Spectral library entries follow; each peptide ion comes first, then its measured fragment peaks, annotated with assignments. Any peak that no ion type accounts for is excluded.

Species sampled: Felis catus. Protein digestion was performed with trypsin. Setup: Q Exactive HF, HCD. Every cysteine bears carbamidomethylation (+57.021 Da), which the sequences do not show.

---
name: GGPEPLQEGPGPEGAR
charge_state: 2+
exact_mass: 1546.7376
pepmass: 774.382
mz: [127.09, 155.08, 158.09, 159.08, 175.12, 183.15, 187.07, 199.11, 211.14, 212.10, 227.10, 230.11, 242.15, 246.16, 258.11, 266.11, 284.12, 286.15, 303.18, 313.15, 323.14, 324.16, 339.20, 341.15, 370.69, 381.17, 437.24, 438.20, 468.25, 490.23, 523.29, 525.27, 529.28, 551.28, 586.30, 595.80, 604.31, 666.32, 679.34, 683.35, 708.36, 723.35, 740.37, 851.40, 869.41, 979.47, 980.45, 997.47, 1110.56, 1189.60, 1190.58, 1207.61, 1318.64, 1336.65]
intensity: [2, 7, 1, 2, 24, 26, 2, 22, 15, 42, 56, 2, 5, 2, 6, 2, 7, 1, 18, 17, 5, 7, 19, 15, 2, 2, 2, 2, 6, 5, 2, 2, 9, 2, 4, 3, 21, 2, 2, 27, 6, 5, 68, 5, 38, 5, 12, 33, 13, 2, 4, 100, 3, 4]
annotation: ["int(GP-CO)", "int(GP)", "y1-NH3", "int(EG-CO)", "y1", "int(PL-CO)", "int(EG)", "int(PE-CO)", "int(PL)", "b3", "int(PE)", "int(QE-CO)", "int(LQ)", "y2", "int(QE)", "int(GPE-H2O)", "int(GPE)", "y3-NH3", "y3", "a4", "b4-H2O", "int(PEP)", "int(PLQ)", "b4", "y8++", "int(GPEP)", "int(PEPL)", "b5", "int(EPLQ)", "y10-H2O++", "a6", "int(PLQEG)", "y5", "b6", "y6", "y12-NH3++", "y12++", "y7-NH3", "b7", "y7", "y14-H2O++", "y8-NH3", "y8", "y9-H2O", "y9", "y10-H2O", "y10-NH3", "y10", "y11", "y12-H2O", "y12-NH3", "y12", "y13-H2O", "y13"]
Confidence in the match: 0.99

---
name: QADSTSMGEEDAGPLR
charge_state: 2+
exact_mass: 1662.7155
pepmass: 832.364
mz: [129.07, 155.08, 158.09, 172.11, 175.07, 175.12, 182.09, 183.08, 185.05, 187.07, 200.10, 203.07, 226.12, 297.12, 298.10, 315.13, 368.23, 373.13, 385.14, 385.26, 425.25, 442.28, 513.32, 628.34, 757.38, 823.36, 886.42, 943.45, 1074.49, 1133.41, 1143.51, 1161.53, 1262.57, 1349.61, 1464.63]
intensity: [8, 40, 3, 34, 9, 48, 20, 27, 4, 4, 31, 8, 13, 24, 26, 13, 11, 21, 20, 12, 8, 20, 96, 19, 28, 37, 13, 100, 48, 9, 4, 67, 28, 30, 33]
annotation: ["int(AG)", "int(GP)", "y1-NH3", "a2", "int(DS-CO)", "y1", "b2-H2O", "b2-NH3", "int(DS-H2O)", "int(AD)", "b2", "int(DS)", "int(AGP)", "b3-H2O", "b3-NH3", "b3", "y3-NH3", "int(EDAG)", "b4-NH3", "y3", "y4-NH3", "y4", "y5", "y6", "y7", "parent-H2O++", "y8", "y9", "y10", "b11-H2O", "y11-H2O", "y11", "y12", "y13", "y14"]
Confidence in the match: 0.99

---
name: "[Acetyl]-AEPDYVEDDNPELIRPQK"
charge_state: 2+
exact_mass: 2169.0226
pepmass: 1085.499
mz: [243.10, 372.22, 455.18, 528.33, 754.49, 964.47, 980.59, 1094.63, 1209.67, 1324.67, 1453.73, 1552.77]
intensity: [34, 21, 63, 42, 16, 25, 71, 51, 20, 25, 100, 33]
annotation: ["b2", "y3", "b4", "y4", "y6", "y16++", "y8", "y9", "y10", "y11", "y12", "y13"]
Confidence in the match: 0.90

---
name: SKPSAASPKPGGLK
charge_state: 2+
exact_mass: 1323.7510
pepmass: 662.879
mz: [129.10, 130.09, 143.08, 143.12, 147.11, 157.10, 159.08, 167.08, 171.11, 185.09, 198.12, 199.11, 212.10, 216.13, 226.15, 230.11, 238.12, 256.13, 260.20, 313.19, 325.19, 327.17, 414.20, 437.25, 463.28, 471.29, 506.80, 546.31, 550.33, 555.32, 696.44, 783.47, 854.51, 925.54, 1012.58, 1091.63, 1109.63]
intensity: [100, 6, 1, 4, 9, 9, 2, 5, 2, 13, 6, 2, 2, 15, 14, 1, 10, 12, 1, 4, 2, 9, 6, 1, 6, 26, 8, 7, 5, 41, 20, 15, 12, 10, 12, 2, 25]
annotation: ["y1-H2O", "y1-NH3", "int(AA)", "int(GL-CO)", "y1", "int(PS-CO)", "int(SA)", "int(PS-H2O)", "int(GL)", "int(PS)", "b2-H2O", "b2-NH3", "int(PGG)", "b2", "int(KP)", "int(SAA)", "int(PSA-H2O)", "int(PSA)", "y2", "b3", "int(PGGL)", "int(PSAA)", "int(PSAAS)", "int(PKPGG)", "y10++", "y5", "y11++", "y12-H2O++", "int(PKPGGL)", "y12++", "y7", "y8", "y9", "y10", "y11", "y12-H2O", "y12"]
Confidence in the match: 0.99

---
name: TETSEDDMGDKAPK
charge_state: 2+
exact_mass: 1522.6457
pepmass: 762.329
mz: [129.10, 130.09, 141.10, 147.11, 161.09, 169.10, 171.08, 189.09, 199.07, 203.10, 213.09, 217.08, 226.16, 231.10, 244.17, 245.08, 300.12, 301.15, 304.10, 314.13, 315.20, 318.13, 332.11, 332.15, 342.10, 360.10, 372.19, 401.17, 419.13, 433.15, 443.30, 447.14, 488.73, 544.24, 553.24, 558.33, 596.76, 615.35, 647.28, 746.39, 753.33, 760.27, 861.42, 976.44, 1105.48, 1192.51, 1262.50, 1275.56, 1280.51, 1293.56]
intensity: [30, 6, 2, 16, 10, 3, 15, 14, 3, 99, 9, 9, 15, 100, 69, 3, 10, 2, 3, 7, 20, 3, 3, 14, 2, 4, 7, 7, 3, 4, 24, 5, 2, 3, 4, 3, 10, 15, 11, 16, 3, 2, 15, 21, 14, 19, 3, 3, 3, 20]
annotation: ["y1-H2O", "y1-NH3", "int(AP-CO)", "y1", "int(TS-CO)", "int(AP)", "int(TS-H2O)", "int(TS)", "int(SE-H2O)", "a2", "b2-H2O", "int(SE)", "y2-H2O", "b2", "y2", "int(ED)", "int(ETS-H2O)", "int(GDK)", "int(DMG)", "b3-H2O", "y3", "int(ETS)", "int(SED)", "b3", "int(EDD-H2O)", "int(EDD)", "int(GDKA)", "b4-H2O", "int(DDMG)", "int(TSED)", "y4", "int(SEDD)", "y9++", "y10-H2O++", "y10++", "y5", "y11++", "y6", "y12++", "y7", "parent-H2O++", "b7-H2O", "y8", "y9", "y10", "y11", "b12-H2O", "y12-H2O", "b12", "y12"]
Confidence in the match: 0.99

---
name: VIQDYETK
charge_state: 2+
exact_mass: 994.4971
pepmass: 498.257
mz: [72.08, 84.05, 84.08, 86.10, 101.07, 102.06, 129.10, 130.09, 136.08, 147.11, 185.17, 213.09, 213.16, 230.15, 231.10, 242.15, 244.09, 248.16, 251.10, 265.12, 279.10, 293.11, 357.18, 359.19, 376.15, 377.20, 383.18, 390.13, 394.16, 407.16, 408.14, 522.26, 536.20, 540.27, 655.29, 765.34, 766.33, 783.35, 896.44]
intensity: [52, 8, 7, 100, 12, 5, 11, 5, 20, 10, 79, 2, 9, 5, 1, 2, 9, 26, 4, 1, 4, 7, 3, 9, 2, 5, 3, 5, 2, 6, 2, 2, 3, 11, 9, 7, 14, 12, 3]
annotation: ["imm(V)", "imm(E-H2O)", "imm(K-NH3)", "imm(L/I)", "imm(Q)", "imm(E)", "y1-H2O", "y1-NH3", "imm(Y)", "y1", "a2", "int(ET-H2O)", "b2", "y2-H2O", "int(ET)", "int(IQ)", "int(QD)", "y2", "int(DY-CO)", "int(YE-CO)", "int(DY)", "int(YE)", "int(IQD)", "y3-H2O", "int(YET-H2O)", "y3", "y6-H2O++", "int(DYE-H2O)", "int(YET)", "int(QDY)", "int(DYE)", "y4-H2O", "int(QDYE)", "y4", "y5", "y6-H2O", "y6-NH3", "y6", "y7"]
Confidence in the match: 0.99